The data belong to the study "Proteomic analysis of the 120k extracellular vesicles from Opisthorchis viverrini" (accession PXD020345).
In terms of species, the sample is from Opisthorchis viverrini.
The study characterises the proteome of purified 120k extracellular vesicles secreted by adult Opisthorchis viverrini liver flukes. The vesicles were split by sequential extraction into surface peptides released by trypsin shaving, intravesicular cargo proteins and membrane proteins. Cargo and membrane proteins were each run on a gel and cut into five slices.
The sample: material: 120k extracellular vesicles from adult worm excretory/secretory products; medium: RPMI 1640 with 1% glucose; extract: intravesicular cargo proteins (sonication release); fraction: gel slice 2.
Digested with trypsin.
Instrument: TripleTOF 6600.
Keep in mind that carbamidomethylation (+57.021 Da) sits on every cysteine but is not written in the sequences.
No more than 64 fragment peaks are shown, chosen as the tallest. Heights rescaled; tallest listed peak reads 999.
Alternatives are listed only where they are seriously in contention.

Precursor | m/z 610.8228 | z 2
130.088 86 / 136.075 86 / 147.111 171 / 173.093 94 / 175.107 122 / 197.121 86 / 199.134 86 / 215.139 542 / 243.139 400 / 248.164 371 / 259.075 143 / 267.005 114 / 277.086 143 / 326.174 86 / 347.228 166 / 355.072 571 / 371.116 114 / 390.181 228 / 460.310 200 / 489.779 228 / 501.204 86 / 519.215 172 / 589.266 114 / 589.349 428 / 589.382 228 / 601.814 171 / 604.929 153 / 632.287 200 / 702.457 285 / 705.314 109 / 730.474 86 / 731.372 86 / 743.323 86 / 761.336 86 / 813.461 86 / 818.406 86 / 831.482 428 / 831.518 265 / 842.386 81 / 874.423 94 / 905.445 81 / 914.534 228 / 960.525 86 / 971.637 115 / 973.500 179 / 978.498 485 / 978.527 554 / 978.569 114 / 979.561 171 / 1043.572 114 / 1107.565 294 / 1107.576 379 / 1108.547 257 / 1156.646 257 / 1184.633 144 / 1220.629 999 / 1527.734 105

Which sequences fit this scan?
IEM[Oxidation]ELEIVTK (prob. 99%)

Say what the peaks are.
{"y1-NH3": 130.088, "y1": 147.111, "a2": 215.139, "b2": 243.139, "y2": 248.164, "internal-EM[Oxidation]-H2O": 259.075, "internal-EM[Oxidation]": 277.086, "b3-CH4SO": 326.174, "y3": 347.228, "b3": 390.181, "y4": 460.310, "y8(2+)": 489.779, "b4-H2O": 501.204, "b4": 519.215, "y5": 589.349, "prec-H2O(2+)": 601.814, "b5": 632.287, "y6": 702.457, "b6-H2O": 743.323, "b6": 761.336, "y7-H2O": 813.461, "y7": 831.482, "b7": 874.423, "y8-CH4SO": 914.534, "y8-H2O": 960.525, "b8": 973.500, "y8": 978.527, "y9-CH4SO": 1043.572, "y9": 1107.565}

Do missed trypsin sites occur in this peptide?
Missed sites: 0.

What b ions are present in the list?
b2, b3, b4, b5, b6, b7 and b8.